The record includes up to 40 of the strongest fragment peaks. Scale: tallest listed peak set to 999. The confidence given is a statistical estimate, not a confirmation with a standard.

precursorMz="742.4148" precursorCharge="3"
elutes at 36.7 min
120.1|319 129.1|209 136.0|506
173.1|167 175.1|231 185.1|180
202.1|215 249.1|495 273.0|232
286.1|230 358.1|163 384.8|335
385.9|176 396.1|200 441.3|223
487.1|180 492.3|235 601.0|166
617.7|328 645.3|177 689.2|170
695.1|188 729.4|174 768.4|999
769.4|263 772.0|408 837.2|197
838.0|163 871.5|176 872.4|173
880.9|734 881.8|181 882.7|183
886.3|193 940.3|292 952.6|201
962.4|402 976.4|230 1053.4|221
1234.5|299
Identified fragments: y4 487.1, y7 +PAL 768.4, y7++ 384.8, y8++ +L 441.3, y9 +A 952.6, y10 +T 1053.4, b2 +NS 202.1, b3 +A 273.0, b15++ 729.4, y1-H2O 129.1, b2-NH3 185.1, a4 358.1, y7 iso1 769.4
Sequences that fit:
* NSALSVVVNAGC[Carbamidomethyl]TALPALLNIK [very likely, 90%]
Modifications: carbamidomethylation on C12 | Molecular formula: C97H169N27O30S | Theoretical neutral mass: 2224.2249 Da | Precursor mass error: -1.1 ppm | Share of listed intensity explained: 33% | Bonds covered: 7 of 21 | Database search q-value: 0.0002 | Protein match: GH10162p (Sou, Q9W2N5) | Neutral mass: 2224.223 Da | Order taken from the database: N1-S2, L4-C12, P16-L18, L19-K22

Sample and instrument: The study's record names Drosophila melanogaster and Homo sapiens. Sample details: strain: S2. The proteins had been digested by trypsin. Mass spectrometer: Orbitrap Fusion. Fragments were measured at unit resolution, so match them within 0.5 m/z.